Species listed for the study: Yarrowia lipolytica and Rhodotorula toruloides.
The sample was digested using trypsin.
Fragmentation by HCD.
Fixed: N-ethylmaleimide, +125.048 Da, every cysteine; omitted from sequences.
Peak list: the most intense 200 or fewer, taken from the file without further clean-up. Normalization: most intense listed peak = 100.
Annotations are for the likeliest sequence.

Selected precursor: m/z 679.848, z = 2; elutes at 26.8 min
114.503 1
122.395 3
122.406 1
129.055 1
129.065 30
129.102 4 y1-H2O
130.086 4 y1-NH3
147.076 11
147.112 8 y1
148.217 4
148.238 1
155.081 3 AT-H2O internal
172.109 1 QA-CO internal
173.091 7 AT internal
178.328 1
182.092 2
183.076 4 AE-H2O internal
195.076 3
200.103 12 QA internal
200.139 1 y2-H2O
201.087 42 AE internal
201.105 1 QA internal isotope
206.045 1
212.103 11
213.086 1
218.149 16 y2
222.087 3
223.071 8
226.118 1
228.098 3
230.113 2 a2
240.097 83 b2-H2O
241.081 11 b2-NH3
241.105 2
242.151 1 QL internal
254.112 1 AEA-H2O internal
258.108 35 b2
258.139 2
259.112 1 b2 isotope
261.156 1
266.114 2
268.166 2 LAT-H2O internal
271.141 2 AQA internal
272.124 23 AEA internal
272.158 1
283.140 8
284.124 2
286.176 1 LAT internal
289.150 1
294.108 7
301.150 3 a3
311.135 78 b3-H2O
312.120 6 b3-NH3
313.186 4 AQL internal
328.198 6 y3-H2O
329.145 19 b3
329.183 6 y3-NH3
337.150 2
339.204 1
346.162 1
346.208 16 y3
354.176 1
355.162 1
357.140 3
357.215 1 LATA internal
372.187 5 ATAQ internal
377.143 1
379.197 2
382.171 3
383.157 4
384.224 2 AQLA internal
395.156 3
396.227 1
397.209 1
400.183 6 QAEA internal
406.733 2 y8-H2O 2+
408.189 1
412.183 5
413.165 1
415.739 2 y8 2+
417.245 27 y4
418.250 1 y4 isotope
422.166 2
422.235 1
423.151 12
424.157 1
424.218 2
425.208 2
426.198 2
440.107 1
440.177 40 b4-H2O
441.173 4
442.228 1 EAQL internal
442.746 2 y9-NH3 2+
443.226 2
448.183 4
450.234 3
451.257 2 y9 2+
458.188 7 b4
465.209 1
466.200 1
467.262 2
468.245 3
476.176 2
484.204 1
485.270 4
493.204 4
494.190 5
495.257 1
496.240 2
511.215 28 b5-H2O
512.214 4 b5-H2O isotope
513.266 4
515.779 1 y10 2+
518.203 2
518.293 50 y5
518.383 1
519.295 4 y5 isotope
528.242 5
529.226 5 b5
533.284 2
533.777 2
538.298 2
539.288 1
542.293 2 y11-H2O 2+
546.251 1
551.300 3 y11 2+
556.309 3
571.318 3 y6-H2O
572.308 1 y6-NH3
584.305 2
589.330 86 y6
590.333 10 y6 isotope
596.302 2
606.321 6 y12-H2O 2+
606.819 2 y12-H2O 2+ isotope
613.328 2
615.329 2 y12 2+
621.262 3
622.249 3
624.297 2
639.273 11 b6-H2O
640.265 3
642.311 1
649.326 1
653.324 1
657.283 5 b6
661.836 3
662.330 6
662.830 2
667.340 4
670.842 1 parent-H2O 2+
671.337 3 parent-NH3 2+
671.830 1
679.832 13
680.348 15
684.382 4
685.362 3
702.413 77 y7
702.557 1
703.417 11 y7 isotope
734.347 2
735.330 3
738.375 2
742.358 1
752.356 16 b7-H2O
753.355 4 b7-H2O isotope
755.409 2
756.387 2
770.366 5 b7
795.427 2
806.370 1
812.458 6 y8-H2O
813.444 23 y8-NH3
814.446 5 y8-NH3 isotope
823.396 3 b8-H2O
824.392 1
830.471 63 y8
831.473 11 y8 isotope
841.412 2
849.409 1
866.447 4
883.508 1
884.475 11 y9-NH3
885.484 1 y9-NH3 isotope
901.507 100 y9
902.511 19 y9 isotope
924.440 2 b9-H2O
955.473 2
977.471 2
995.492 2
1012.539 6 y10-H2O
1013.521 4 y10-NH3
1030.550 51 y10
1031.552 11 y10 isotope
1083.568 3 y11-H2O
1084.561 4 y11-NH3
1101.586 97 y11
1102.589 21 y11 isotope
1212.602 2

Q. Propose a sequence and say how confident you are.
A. EQAEAQLATAQAK
Posterior probability: 0.99

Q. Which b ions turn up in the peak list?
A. b2, b3, b4, b5, b6 and b7.

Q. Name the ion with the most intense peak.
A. At m/z 901.507: y9, corresponding to the last 9 residues (AQLATAQAK), charge 1+.

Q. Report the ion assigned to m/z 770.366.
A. The signal at m/z 770.366 is annotated b7: the first 7 residues (EQAEAQL), charge 1+.

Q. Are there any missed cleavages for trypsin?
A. It has none.